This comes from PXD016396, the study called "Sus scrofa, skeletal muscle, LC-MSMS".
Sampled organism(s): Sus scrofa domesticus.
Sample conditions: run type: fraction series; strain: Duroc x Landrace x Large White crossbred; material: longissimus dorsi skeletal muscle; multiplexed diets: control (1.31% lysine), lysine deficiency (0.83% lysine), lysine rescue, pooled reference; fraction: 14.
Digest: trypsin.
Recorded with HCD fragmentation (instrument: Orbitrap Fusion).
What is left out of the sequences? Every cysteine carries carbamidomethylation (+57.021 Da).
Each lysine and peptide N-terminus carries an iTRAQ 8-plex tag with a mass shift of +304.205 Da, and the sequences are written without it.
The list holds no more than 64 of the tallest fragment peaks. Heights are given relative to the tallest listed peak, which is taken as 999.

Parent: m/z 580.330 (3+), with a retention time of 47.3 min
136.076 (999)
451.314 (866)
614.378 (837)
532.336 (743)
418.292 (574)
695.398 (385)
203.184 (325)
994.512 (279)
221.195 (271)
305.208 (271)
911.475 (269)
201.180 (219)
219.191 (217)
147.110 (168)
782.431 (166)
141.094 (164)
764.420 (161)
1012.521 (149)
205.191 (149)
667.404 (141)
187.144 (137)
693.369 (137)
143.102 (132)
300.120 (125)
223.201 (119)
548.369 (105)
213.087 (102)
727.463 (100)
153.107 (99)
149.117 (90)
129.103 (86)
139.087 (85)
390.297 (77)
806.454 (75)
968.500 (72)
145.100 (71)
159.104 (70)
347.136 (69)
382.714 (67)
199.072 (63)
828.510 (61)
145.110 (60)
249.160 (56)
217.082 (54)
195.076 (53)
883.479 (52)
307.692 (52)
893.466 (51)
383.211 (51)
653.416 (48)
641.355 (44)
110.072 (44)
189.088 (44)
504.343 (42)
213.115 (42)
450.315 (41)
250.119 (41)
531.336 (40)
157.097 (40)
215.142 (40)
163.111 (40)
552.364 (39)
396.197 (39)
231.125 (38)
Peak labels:
ion	m/z
y(1) +K	451.31
y(2) +Y	614.38
y(2)++	307.69
y(3) +L	727.46
y(4) +T	828.51
b(1) +L	418.29
b(2) +N	532.34
b(3) +Y	695.40
b(4) +S	782.43
b(5) +E	911.48
b(6) +T	1012.52
b(4)-H2O	764.42
b(5)-H2O	893.47
b(6)-H2O	994.51
a(1)	390.30
a(2)	504.34
a(3)	667.40
a(5)	883.48
int SE-H2O	199.07
int SE	217.08
imm Y	136.08
Putative peptide: LNYSETLYK (50%); INYSETLYK (50%)
The sequence fits with Ile and with Leu.